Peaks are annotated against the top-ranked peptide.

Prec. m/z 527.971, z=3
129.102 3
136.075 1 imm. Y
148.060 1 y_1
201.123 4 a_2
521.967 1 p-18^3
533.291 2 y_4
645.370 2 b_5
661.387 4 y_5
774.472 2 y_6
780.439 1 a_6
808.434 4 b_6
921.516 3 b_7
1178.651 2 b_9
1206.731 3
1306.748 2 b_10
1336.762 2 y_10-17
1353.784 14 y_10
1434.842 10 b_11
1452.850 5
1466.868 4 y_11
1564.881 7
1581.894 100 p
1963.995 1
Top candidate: DIFRIYIKEKKE, near certain
PTMs: none
Matched intensity: 89%
Bonds covered: 9 of 11
Taxon: Bos taurus
Observed mass: 1580.891 Da
Residues the ladder does not order: F3-I5

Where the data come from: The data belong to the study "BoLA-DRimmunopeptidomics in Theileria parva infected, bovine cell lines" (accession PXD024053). Sample species: Bos taurus. There was no protease digestion in this experiment.